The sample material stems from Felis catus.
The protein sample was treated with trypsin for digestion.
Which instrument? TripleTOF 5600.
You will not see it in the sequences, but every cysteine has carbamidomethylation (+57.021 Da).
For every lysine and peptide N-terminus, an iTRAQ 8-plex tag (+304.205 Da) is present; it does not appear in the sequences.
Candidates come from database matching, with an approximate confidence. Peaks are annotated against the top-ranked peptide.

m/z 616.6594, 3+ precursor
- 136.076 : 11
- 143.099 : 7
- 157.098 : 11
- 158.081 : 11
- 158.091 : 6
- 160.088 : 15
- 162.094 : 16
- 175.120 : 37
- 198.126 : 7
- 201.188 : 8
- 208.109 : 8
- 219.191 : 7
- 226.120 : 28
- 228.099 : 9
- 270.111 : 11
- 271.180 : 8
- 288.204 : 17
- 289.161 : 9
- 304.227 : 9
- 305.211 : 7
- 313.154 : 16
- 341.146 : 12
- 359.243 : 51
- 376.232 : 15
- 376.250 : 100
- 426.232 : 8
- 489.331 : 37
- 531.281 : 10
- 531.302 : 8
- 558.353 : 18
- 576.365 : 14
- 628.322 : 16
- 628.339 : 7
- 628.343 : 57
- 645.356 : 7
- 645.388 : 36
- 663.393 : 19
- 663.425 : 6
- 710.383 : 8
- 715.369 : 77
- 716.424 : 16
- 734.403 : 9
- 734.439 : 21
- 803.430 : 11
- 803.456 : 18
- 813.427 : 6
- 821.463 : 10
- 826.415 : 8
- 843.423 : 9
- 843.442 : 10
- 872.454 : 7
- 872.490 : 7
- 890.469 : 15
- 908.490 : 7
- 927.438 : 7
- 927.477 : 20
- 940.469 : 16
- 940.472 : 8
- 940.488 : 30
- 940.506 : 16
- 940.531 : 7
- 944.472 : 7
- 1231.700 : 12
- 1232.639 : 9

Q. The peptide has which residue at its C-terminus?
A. Arginine, i.e. R.

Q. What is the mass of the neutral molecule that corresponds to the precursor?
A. 1846.956 Da, obtained as 3 × (m/z − 1.00728).

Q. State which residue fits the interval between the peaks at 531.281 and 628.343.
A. The gap equals 97.062 and corresponds to proline (P), which has a residue mass of 97.053.

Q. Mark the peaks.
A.
* 158.091 = y1-17
* 175.120 = y1
* 226.120 = PQ internal
* 271.180 = y2-17
* 288.204 = y2
* 305.211 = intact tag
* 341.146 = PGDA internal
* 359.243 = y3
* 376.250 = b1
* 489.331 = b2
* 531.281 = y5
* 558.353 = b3-18
* 576.365 = b3
* 628.343 = y6
* 645.388 = b4-18
* 663.393 = b4
* 715.369 = y7
* 716.424 = b5-18
* 734.439 = b5
* 803.456 = b6-18
* 821.463 = b6
* 826.415 = y8-17
* 843.423 = y8
* 908.490 = b7
* 940.488 = y9

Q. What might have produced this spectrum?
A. AISSASSPQSPGDALR (confidence 0.99)

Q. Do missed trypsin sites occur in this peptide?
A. No missed sites.

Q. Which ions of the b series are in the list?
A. b1, b2, b3, b4, b5, b6 and b7.

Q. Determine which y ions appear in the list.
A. y1, y2, y3, y5, y6, y7, y8 and y9.